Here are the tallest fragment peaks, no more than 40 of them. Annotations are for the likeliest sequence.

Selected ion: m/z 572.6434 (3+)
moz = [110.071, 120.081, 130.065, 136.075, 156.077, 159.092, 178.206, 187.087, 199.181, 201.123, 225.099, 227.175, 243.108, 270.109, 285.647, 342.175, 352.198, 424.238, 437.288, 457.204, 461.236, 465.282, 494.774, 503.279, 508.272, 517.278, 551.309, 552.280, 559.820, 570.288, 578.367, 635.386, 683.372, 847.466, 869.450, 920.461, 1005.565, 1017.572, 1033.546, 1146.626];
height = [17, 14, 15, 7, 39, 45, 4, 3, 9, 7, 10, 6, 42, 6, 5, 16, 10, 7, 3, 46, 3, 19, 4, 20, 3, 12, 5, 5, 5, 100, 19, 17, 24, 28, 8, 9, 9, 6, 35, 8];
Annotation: 156.08 (y1) | 243.11 (y2) | 342.18 (y3) | 457.20 (y4) | 570.29 (y5) | 285.65 (y5^2) | 683.37 (y6) | 869.45 (y7) | 352.20 (b3) | 465.28 (b4) | 578.37 (b5) | 635.39 (b6) | 847.47 (b8) | 424.24 (b8^2) | 1033.55 (b9) | 517.28 (b9^2) | 1146.63 (b10) | 225.10 (y2-H2O) | 552.28 (y5-H2O) | 508.27 (b9-H2O^2) | 437.29 (a4) | 199.18 (internal-LL-CO) | 227.18 (internal-LL) | 270.11 (internal-GPD) | 110.07 (H immonium) | 159.09 (W immonium)
Assignment: LTHLLGPDWLLDVSH (high, 99%)
Modified residues: none; Monoisotopic mass: 1714.9043 Da; Matched intensity: 83%; Observed mass: 1714.908 Da

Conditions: Experimental condition: run type: standard; material: synthetic tryptic peptide pool. Acquisition details: instrument Orbitrap Fusion ETD, fragmentation HCD. Material: synthetic peptides.